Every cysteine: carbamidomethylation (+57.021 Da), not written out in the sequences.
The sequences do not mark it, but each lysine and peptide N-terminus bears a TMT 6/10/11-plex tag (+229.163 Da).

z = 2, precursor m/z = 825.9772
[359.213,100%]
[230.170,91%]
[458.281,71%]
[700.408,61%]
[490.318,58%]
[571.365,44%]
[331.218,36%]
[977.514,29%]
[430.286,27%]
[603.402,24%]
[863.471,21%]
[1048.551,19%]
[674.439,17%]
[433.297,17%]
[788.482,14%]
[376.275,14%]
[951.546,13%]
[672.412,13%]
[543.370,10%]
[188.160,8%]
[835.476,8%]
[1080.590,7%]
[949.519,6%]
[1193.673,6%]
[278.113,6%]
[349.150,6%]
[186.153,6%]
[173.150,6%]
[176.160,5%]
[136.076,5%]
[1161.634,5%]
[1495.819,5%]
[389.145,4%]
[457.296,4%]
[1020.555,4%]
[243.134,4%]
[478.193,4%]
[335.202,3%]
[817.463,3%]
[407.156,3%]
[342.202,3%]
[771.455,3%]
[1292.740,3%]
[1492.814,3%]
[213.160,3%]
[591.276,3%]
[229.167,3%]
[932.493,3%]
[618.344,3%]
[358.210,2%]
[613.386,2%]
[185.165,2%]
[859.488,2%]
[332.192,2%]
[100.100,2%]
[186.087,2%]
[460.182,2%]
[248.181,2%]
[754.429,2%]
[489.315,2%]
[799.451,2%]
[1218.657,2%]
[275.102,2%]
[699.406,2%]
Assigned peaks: imm. Y 136.08, VL-CO internal 185.17, NA internal 186.09, VL internal 213.16, whole tag 230.17, LE internal 243.13, YN internal 278.11, a1 331.22, VLE internal 342.20, YNA internal 349.15, b1 359.21, y1 376.28, EYN-H2O internal 389.15, EYN internal 407.16, a2 430.29, y2 433.30, b2 458.28, EYNA internal 478.19, y3 490.32, a3 543.37, b3 571.37, y4 603.40, a4 672.41, y5 674.44, b4 700.41, y6-NH3 771.46, y6 788.48, parent-NH3²⁺ 817.46, a5 835.48, b5 863.47, a6 949.52, y7 951.55, b6 977.51, a7 1020.56, b7 1048.55, y8 1080.59, b8 1161.63, y9 1193.67, b9 1218.66, y10 1292.74
Best candidate: EVLEYNAIGGK
ID confidence: firm, 99%
Mods: only the fixed ones; Intensity explained: 91%; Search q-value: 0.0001; Source protein: Farnesyl pyrophosphate synthase (FDPS, P14324); Location: 113-123; Organism: Homo sapiens; Precursor neutral mass: 1649.940 Da

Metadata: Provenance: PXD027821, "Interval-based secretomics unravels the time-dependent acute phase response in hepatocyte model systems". Origin (species): Homo sapiens. Peptides were generated by digestion with trypsin. Instrument | Q Exactive.